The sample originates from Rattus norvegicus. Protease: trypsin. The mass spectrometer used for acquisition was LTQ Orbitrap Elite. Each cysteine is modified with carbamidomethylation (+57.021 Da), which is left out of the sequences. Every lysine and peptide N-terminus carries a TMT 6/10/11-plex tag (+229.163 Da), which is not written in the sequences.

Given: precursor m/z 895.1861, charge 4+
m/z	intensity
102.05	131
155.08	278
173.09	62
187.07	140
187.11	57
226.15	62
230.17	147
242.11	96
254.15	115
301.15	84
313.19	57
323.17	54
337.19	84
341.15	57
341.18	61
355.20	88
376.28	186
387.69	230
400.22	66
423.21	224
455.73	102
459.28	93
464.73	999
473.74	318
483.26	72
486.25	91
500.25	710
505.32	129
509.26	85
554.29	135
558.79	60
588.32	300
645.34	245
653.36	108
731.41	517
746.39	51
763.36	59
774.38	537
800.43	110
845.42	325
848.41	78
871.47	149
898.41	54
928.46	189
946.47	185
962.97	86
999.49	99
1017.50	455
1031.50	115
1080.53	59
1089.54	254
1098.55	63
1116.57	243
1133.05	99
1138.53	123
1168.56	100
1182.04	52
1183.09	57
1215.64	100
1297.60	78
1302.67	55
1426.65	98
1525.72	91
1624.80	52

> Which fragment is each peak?
y1 376.28, y2 505.32, y4 731.41, y5 898.41, y18^2 1138.53, y19^2 1182.04, b3 459.28, b4 588.32, b5 645.34, b6 774.38, b7 845.42, b8 946.47, b9 1017.50, b10 1116.57, b11 1215.64, b12 1302.67, y5-H3PO4 800.43, y6-H3PO4 871.47, y7-H3PO4 1031.50, y8-H3PO4 1168.56, y9-H3PO4 1297.60, y10-H3PO4 1426.65, y11-H3PO4 1525.72, y11-H3PO4^2 763.36, y13-H3PO4^2 848.41, y15-H3PO4^2 962.97, y18-H3PO4^2 1089.54, y19-H3PO4^2 1133.05, b8-H2O 928.46, b9-H2O 999.49, a6 746.39, int(PG) 155.08, int(AT) 173.09, int(EG) 187.07, int(VS) 187.11, int(SPG) 242.11, int(PGV) 254.15, int(TQA) 301.15, int(VSPG) 341.18, int(PGVT) 355.20, int(VTQA) 400.22, int(PGVTQ) 483.26, int(PGVTQA) 554.29, imm E 102.05, intact tag 230.17

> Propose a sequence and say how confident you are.
#1 ASAEGEATAVVSPGVTQAVVEEHCAS[Phospho]PEEK | near certain, 99%